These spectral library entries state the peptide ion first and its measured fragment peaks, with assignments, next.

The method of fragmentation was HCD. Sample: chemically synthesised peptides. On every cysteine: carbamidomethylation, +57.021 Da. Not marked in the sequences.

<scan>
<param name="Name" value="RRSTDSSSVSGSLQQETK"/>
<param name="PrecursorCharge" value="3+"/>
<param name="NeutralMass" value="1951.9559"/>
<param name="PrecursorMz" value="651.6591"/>
<peak_list>
<ion mz="101.07" y="28" label="imm(Q)"/>
<ion mz="102.05" y="22" label="imm(E)"/>
<ion mz="129.07" y="12"/>
<ion mz="129.10" y="96" label="y1-H2O+"/>
<ion mz="130.09" y="33" label="y1-NH3+"/>
<ion mz="136.08" y="12"/>
<ion mz="147.11" y="48" label="y1+"/>
<ion mz="147.41" y="13"/>
<ion mz="175.12" y="16"/>
<ion mz="187.07" y="12"/>
<ion mz="212.10" y="12"/>
<ion mz="227.10" y="18"/>
<ion mz="240.10" y="25" label="internal-QE-H2O"/>
<ion mz="241.08" y="15"/>
<ion mz="242.15" y="18" label="internal-LQ"/>
<ion mz="244.17" y="15"/>
<ion mz="248.16" y="42" label="y2+"/>
<ion mz="258.11" y="25" label="internal-QE"/>
<ion mz="272.67" y="19"/>
<ion mz="308.66" y="100" label="b5++"/>
<ion mz="359.19" y="17" label="y3-H2O+"/>
<ion mz="421.69" y="12"/>
<ion mz="425.21" y="17"/>
<ion mz="430.21" y="20" label="b8-H2O++"/>
<ion mz="439.21" y="37" label="b8++"/>
<ion mz="474.74" y="19"/>
<ion mz="479.74" y="12" label="b9-H2O++"/>
<ion mz="487.26" y="12" label="y4-H2O+"/>
<ion mz="488.74" y="12" label="b9++"/>
<ion mz="505.26" y="17" label="y4+"/>
<ion mz="523.25" y="22" label="b10-H2O++"/>
<ion mz="547.27" y="12"/>
<ion mz="560.77" y="31" label="b11++"/>
<ion mz="590.29" y="24"/>
<ion mz="595.28" y="23" label="b12-H2O++"/>
<ion mz="599.29" y="18" label="b5-NH3+"/>
<ion mz="604.29" y="83" label="b12++"/>
<ion mz="616.31" y="20" label="b5+"/>
<ion mz="633.32" y="15" label="y5+"/>
<ion mz="634.31" y="21"/>
<ion mz="640.32" y="12"/>
<ion mz="642.81" y="13"/>
<ion mz="645.65" y="15" label="prec-H2O+++"/>
<ion mz="646.32" y="13"/>
<ion mz="646.83" y="39"/>
<ion mz="647.33" y="40"/>
<ion mz="660.83" y="44" label="b13++"/>
<ion mz="699.35" y="18"/>
<ion mz="699.86" y="18"/>
<ion mz="710.86" y="28"/>
<ion mz="724.86" y="73" label="b14++"/>
<ion mz="733.37" y="21"/>
<ion mz="774.88" y="22"/>
<ion mz="775.40" y="23"/>
<ion mz="788.89" y="37" label="b15++"/>
<ion mz="839.42" y="39"/>
<ion mz="839.91" y="34"/>
<ion mz="853.41" y="54" label="b16++"/>
<ion mz="860.39" y="14" label="b8-NH3+"/>
<ion mz="881.42" y="13"/>
<ion mz="889.93" y="19" label="y17-H2O++"/>
<ion mz="890.46" y="23" label="y8+"/>
<ion mz="895.43" y="12" label="b17-NH3++"/>
<ion mz="977.48" y="22" label="y9+"/>
</peak_list>
</scan>
Assignment confidence: 99%